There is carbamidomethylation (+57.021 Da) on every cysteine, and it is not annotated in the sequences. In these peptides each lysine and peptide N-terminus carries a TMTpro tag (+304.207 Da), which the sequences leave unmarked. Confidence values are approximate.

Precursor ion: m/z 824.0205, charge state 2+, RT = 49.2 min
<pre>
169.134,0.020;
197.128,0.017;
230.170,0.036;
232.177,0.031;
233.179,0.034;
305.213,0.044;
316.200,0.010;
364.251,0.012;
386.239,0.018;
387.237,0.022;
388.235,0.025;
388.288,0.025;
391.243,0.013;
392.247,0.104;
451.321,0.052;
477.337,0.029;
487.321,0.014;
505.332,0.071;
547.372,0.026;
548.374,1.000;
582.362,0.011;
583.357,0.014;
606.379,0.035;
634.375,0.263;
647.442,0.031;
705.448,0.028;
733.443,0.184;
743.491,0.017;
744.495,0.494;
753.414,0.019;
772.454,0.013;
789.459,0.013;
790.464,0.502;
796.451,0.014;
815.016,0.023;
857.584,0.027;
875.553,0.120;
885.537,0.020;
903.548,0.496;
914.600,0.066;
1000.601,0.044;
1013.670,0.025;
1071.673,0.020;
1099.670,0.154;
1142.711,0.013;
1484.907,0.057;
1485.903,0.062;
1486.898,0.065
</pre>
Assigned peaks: 169.134: PV-CO internal; 197.128: PV internal; 305.213: tag ion; 364.251: a1+; 392.247: b1+; 451.321: y1+; 477.337: a2+; 487.321: b2-H2O+; 505.332: b2+; 548.374: y2+; 606.379: a3+; 634.375: b3+; 647.442: y3+; 705.448: a4+; 733.443: b4+; 744.495: y4+; 772.454: b5-H2O+; 790.464: b5+; 815.016: precursor-H2O++; 857.584: y5+; 875.553: a6+; 885.537: b6-H2O+; 903.548: b6+; 914.600: y6+; 1000.601: b7+; 1013.670: y7+; 1071.673: a8+; 1099.670: b8+; 1142.711: y8+
First choice: SIEVGIPVPK [0.99]
Elemental formula: C64[13C]14H133N13[15N]4O20
Error: +0.0 ppm
Share of listed intensity explained: 88%
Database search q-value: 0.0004
From protein: Methylcrotonoyl-CoA carboxylase subunit alpha, mitochondrial (Mccc1, Q99MR8)
Protein positions: 622-631
Neutral mass: 1646.026 Da
Termini: one end was not made by the enzyme

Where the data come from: The analysed material came from Mus musculus. Sample details: extract: streptavidin-enriched biotinylated proteins; fraction: fraction 6. The proteins underwent trypsin digestion. Spectra were acquired by HCD fragmentation.